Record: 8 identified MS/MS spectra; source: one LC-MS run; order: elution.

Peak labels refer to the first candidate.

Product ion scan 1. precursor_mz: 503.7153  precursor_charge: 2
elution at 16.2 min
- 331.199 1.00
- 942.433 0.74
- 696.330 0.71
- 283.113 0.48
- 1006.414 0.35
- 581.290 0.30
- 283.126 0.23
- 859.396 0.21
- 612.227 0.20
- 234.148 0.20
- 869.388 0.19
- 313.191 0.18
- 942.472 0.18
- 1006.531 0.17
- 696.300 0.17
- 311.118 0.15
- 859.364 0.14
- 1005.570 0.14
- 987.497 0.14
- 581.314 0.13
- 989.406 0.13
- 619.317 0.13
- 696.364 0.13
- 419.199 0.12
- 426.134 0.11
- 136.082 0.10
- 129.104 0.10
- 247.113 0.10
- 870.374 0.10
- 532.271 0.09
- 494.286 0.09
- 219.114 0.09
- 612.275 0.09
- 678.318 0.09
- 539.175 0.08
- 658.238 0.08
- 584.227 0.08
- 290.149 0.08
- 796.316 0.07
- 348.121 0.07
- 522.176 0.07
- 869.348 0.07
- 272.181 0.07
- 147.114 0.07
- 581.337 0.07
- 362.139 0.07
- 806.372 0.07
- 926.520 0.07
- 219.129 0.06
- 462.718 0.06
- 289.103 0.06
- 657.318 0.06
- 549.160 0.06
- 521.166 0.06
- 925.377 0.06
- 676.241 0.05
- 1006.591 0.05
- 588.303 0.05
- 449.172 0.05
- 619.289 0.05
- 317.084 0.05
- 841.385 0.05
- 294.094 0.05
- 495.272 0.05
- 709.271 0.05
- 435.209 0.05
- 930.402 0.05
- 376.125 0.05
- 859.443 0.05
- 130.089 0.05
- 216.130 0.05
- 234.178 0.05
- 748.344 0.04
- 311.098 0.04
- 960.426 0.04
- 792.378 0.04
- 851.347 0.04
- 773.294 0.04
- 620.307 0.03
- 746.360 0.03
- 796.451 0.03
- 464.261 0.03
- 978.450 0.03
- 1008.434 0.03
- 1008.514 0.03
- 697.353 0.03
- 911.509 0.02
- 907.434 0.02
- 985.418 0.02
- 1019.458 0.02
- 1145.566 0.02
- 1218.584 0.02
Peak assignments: {"129.104": "y1-H2O", "130.089": "y1-NH3", "147.114": "y1", "216.130": "y2-H2O", "234.148": "y2", "247.113": "b2-CH4SO", "283.113": "a2", "311.098": "b2", "313.191": "y3-H2O", "331.199": "y3", "362.139": "b3-CH4SO", "426.134": "b3", "449.172": "b4-CH4SO", "494.286": "y4", "581.290": "y5", "658.238": "b5-H2O", "676.241": "b5", "678.318": "y6-H2O", "696.330": "y6", "773.294": "b6", "796.316": "b7-CH4SO", "841.385": "y7-H2O", "859.396": "y7"}
Proposed peptide: M[Oxidation]YDSYPSK [0.99]
Molecular formula: C44H63N9O16S
Calculated monoisotopic mass: 1005.4113 Da
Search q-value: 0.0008

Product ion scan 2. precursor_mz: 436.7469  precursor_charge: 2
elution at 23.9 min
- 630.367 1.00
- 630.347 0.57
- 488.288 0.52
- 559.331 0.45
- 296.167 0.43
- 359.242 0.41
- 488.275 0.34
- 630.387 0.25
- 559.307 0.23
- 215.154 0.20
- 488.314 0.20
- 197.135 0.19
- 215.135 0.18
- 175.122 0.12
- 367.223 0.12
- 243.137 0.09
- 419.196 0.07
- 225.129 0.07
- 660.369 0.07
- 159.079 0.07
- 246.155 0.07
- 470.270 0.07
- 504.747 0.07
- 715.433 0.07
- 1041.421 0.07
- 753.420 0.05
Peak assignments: {"175.122": "y1", "215.135": "a2", "225.129": "b2-H2O", "243.137": "b2", "246.155": "y2", "296.167": "b3-H2O", "359.242": "y3", "470.270": "y4-H2O", "488.288": "y4", "559.331": "y5", "630.347": "y6"}
Proposed peptide: EIAAELAR [0.99]
Molecular formula: C37H65N11O13
Calculated monoisotopic mass: 871.4763 Da
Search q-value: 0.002

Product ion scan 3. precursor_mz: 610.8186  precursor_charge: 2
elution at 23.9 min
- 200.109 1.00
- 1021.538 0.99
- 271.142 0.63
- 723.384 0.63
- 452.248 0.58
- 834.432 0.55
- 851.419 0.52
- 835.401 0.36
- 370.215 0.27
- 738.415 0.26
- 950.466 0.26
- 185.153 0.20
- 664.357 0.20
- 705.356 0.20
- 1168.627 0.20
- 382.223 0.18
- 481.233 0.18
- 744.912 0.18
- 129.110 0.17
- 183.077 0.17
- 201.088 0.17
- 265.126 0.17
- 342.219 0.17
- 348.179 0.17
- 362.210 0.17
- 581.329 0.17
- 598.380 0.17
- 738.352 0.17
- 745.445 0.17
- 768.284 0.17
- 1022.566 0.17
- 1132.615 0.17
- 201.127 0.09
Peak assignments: {"183.077": "b2-NH3", "200.109": "b2", "201.088": "int AE", "271.142": "b3", "342.219": "a4", "370.215": "b4", "452.248": "y4", "481.233": "b5-NH3", "705.356": "y7-H2O", "723.384": "y7", "834.432": "y8-NH3", "851.419": "y8", "950.466": "y9", "1021.538": "y10", "1132.615": "y11-NH3"}
Proposed peptide: AQAVQAAEFASK [0.90]
Molecular formula: C53H85N15O18
Calculated monoisotopic mass: 1219.6197 Da
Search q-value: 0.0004

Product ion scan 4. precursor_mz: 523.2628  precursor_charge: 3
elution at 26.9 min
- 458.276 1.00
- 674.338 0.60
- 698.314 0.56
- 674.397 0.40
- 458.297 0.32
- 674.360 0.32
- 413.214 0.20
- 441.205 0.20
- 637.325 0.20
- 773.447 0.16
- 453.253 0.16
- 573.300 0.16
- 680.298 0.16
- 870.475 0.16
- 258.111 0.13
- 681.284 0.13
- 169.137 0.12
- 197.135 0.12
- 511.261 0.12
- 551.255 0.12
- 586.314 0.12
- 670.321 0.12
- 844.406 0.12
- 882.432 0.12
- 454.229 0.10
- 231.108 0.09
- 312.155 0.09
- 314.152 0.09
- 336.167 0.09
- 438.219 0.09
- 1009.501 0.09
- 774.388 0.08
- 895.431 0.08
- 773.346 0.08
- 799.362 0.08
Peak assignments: {"258.111": "b2", "312.155": "int PVD", "441.205": "int EPVD", "454.229": "b4", "458.276": "y4", "551.255": "b5-H2O", "573.300": "y5", "637.325": "int PVDEPV", "674.338": "y6", "680.298": "b6-H2O", "681.284": "b6-NH3", "698.314": "b6", "773.447": "y7", "870.475": "y8"}
Proposed peptide: QEPVDEPVTDPVSR [0.90]
Molecular formula: C66H106N18O26
Calculated monoisotopic mass: 1566.7526 Da
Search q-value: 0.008

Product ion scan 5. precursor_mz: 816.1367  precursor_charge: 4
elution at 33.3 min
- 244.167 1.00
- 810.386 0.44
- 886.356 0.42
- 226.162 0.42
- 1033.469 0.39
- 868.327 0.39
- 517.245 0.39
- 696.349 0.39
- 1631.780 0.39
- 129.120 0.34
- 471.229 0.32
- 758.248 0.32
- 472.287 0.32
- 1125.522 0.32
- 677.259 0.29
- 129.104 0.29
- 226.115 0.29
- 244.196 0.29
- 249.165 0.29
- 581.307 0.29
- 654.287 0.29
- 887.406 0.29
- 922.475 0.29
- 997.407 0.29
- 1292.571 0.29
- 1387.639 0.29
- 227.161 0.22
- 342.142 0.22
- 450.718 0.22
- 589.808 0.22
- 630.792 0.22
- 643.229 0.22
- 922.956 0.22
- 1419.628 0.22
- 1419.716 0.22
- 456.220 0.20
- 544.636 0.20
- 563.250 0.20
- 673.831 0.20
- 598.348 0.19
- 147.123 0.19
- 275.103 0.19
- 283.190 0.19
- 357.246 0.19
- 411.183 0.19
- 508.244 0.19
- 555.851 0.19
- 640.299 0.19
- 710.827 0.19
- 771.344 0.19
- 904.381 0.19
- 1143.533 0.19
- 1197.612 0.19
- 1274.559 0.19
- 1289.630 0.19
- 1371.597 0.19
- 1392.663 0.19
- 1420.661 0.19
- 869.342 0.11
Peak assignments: {"129.104": "y1-H2O", "226.162": "b2", "244.167": "y2", "357.246": "y3", "472.287": "y4", "508.244": "y9-H2O++", "517.245": "y9++", "563.250": "b9-H2O++", "581.307": "y10++", "771.344": "b6", "868.327": "b7-H2O", "869.342": "b7-NH3", "886.356": "b7", "997.407": "b8-NH3", "1033.469": "y9", "1125.522": "b9-H2O", "1143.533": "b9", "1289.630": "y11", "1387.639": "y12-NH3", "1419.628": "b11", "1631.780": "b13"}
Proposed peptide: KPEDWDDKEYIPDPEDKKPEGYDDIPK [0.90]
Molecular formula: C146H213N33O52
Calculated monoisotopic mass: 3260.5037 Da
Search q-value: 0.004

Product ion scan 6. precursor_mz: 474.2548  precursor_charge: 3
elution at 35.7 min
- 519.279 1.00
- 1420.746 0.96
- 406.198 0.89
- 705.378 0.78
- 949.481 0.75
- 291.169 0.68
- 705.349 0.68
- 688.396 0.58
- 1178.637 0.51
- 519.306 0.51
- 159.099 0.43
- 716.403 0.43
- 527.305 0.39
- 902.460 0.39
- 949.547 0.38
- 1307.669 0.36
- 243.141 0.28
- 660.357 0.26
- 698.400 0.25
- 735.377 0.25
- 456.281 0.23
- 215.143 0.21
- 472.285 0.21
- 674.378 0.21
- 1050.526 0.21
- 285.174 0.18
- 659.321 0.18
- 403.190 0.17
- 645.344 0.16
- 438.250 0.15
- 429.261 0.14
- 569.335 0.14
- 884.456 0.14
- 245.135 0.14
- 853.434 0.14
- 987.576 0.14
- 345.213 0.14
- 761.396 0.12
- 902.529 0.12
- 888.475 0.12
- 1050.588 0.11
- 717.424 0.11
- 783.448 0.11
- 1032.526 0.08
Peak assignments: {"215.143": "a2", "243.141": "b2", "245.135": "int PF", "285.174": "b5++", "291.169": "y3", "406.198": "y4", "472.285": "b4", "519.279": "y5", "569.335": "b5", "645.344": "y11-H2O++", "659.321": "int PFWID", "698.400": "b6-H2O", "705.349": "y6", "716.403": "b6", "884.456": "b7-H2O", "902.460": "b7", "949.481": "y8", "1032.526": "y9-H2O", "1050.526": "y9", "1178.637": "y10", "1307.669": "y11", "1420.746": "precursor"}
Proposed peptide: LEKTPFWIDGSK [0.99]
Molecular formula: C67H101N15O19
Calculated monoisotopic mass: 1419.7398 Da
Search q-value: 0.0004

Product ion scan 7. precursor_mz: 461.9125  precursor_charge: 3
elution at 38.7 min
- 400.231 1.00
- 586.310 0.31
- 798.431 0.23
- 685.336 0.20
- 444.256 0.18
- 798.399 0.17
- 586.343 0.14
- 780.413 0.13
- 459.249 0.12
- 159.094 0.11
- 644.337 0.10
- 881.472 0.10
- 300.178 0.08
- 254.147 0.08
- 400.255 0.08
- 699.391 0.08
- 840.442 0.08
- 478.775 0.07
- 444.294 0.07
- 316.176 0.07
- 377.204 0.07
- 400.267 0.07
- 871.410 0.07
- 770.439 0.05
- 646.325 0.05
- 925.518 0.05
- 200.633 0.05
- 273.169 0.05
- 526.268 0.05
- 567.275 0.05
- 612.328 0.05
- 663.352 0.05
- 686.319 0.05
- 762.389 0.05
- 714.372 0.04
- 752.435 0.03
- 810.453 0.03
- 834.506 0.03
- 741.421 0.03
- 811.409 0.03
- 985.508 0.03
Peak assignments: {"159.094": "Imm-W", "400.231": "y3", "459.249": "b4", "526.268": "int WPEL", "586.310": "y4", "685.336": "b6", "699.391": "y5", "780.413": "b7-H2O", "798.399": "b7", "810.453": "y6-H2O", "811.409": "y6-NH3", "925.518": "y7"}
Proposed peptide: GSKWPELWPQR [0.90]
Molecular formula: C65H94N18O16
Calculated monoisotopic mass: 1382.7095 Da
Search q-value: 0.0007

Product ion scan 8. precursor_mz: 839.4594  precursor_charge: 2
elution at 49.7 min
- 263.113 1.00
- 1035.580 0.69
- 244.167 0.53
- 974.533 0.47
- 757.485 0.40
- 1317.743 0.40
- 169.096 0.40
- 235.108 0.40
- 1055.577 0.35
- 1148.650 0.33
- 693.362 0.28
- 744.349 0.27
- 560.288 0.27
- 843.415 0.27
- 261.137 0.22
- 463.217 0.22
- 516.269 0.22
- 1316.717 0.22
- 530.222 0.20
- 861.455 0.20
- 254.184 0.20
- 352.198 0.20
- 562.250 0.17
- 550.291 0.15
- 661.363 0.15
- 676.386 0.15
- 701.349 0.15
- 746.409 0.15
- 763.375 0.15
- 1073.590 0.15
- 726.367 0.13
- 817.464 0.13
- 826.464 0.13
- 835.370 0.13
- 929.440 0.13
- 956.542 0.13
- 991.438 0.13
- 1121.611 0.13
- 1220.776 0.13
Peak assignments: {"235.108": "a2", "244.167": "y2", "263.113": "b2", "463.217": "int AIYD", "757.485": "y7", "1035.580": "y9", "1148.650": "y10", "1316.717": "y12"}
Proposed peptide: DFVPAIYDTTVIVPK [0.90]
Molecular formula: C80H124N16O23
Calculated monoisotopic mass: 1676.9025 Da
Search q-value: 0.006

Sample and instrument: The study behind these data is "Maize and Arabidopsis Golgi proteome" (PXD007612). Organisms in this study: Arabidopsis thaliana and Zea mays. Proteolysis: trypsin. What were the spectra measured on? TripleTOF 5600.